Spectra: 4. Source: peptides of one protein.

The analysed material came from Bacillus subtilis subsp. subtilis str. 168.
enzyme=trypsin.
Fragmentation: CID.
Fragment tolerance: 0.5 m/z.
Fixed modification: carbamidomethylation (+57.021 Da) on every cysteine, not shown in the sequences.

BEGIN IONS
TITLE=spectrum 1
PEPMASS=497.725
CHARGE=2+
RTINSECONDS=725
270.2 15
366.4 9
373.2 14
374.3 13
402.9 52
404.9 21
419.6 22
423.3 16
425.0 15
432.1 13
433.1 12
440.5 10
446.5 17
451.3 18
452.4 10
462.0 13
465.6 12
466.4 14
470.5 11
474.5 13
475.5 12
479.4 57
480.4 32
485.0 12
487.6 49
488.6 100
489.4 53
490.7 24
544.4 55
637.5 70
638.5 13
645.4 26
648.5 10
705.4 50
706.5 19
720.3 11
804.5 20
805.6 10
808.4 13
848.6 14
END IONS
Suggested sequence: ADYTGPDKQ
Estimated probability: 99%
Ion assignments: [(404.9, "y7(2+)"), (451.3, "b4"), (488.6, "parent-H2O(2+)"), (544.4, "y5"), (645.4, "y6"), (720.3, "b7"), (808.4, "y7"), (848.6, "b8")]

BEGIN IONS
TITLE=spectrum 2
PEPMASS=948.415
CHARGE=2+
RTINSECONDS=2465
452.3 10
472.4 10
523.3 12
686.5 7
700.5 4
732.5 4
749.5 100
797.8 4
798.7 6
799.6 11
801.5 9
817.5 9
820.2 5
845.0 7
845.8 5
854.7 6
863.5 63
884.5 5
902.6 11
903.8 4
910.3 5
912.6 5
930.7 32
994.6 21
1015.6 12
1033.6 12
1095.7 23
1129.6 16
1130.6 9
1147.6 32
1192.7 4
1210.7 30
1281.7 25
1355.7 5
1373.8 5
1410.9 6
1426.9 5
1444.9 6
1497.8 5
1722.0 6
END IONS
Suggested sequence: GLLDSEADTMNPEANYR
Estimated probability: 90%
Ion assignments: [(452.3, "y3"), (523.3, "y4"), (686.5, "b7"), (732.5, "y6-NH3"), (749.5, "y6"), (801.5, "b8"), (854.7, "y15-H2O(2+)"), (863.5, "y7"), (884.5, "b9-H2O"), (902.6, "b9"), (994.6, "y8"), (1015.6, "b10-H2O"), (1033.6, "b10"), (1095.7, "y9"), (1129.6, "b11-H2O"), (1147.6, "b11"), (1192.7, "y10-H2O"), (1210.7, "y10"), (1281.7, "y11"), (1355.7, "b13-H2O"), (1373.8, "b13"), (1410.9, "y12"), (1426.9, "b14-H2O"), (1444.9, "b14"), (1497.8, "y13"), (1722.0, "b16")]

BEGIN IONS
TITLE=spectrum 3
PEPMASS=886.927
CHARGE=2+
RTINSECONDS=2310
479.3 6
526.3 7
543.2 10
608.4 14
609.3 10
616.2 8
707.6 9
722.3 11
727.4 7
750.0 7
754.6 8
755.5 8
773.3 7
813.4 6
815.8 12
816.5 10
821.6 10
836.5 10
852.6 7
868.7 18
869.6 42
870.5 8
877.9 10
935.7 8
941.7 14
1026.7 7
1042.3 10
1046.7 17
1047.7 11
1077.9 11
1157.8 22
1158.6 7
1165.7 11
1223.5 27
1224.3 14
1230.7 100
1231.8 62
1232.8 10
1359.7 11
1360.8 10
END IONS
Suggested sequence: LNGEEPSPIEVEAFNK
Estimated probability: 90%
Ion assignments: [(479.3, "y4"), (526.3, "b5-NH3"), (543.2, "b5"), (608.4, "y5"), (616.2, "y11(2+)"), (707.6, "y6"), (727.4, "b7"), (773.3, "y14(2+)"), (821.6, "y15-H2O(2+)"), (836.5, "y7"), (877.9, "parent-H2O(2+)"), (1046.7, "y9"), (1047.7, "y9 isotope"), (1165.7, "b11"), (1230.7, "y11"), (1231.8, "y11 isotope"), (1359.7, "y12"), (1360.8, "y12 isotope")]

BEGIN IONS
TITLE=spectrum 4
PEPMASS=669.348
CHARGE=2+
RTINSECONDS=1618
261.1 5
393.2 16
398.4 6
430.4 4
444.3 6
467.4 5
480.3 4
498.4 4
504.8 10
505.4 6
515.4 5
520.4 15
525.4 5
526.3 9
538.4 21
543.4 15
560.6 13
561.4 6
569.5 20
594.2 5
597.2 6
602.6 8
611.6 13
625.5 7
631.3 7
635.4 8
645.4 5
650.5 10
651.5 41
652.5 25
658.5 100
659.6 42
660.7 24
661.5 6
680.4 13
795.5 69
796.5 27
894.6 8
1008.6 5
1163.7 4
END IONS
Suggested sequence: SLENVHPMAALR
Estimated probability: 99%
Ion assignments: [(398.4, "y7(2+)"), (430.4, "y4"), (444.3, "b4"), (504.8, "y9(2+)"), (515.4, "a5"), (525.4, "b5-H2O"), (526.3, "b5-NH3"), (543.4, "b5"), (560.6, "y10-H2O(2+)"), (561.4, "y5"), (569.5, "y10(2+)"), (658.5, "y6"), (659.6, "y6 isotope"), (680.4, "b6"), (795.5, "y7"), (796.5, "y7 isotope"), (894.6, "y8"), (1008.6, "y9"), (1163.7, "b11")]

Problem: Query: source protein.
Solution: Citrate synthase 2 (citZ, P39120).

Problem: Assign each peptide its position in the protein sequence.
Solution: SLENVHPMAALR (84-95), GLLDSEADTMNPEANYR (102-118), LNGEEPSPIEVEAFNK (160-175), ADYTGPDKQ (355-363).

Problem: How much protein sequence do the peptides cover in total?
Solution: Together they cover 54 out of 372 residues (15%).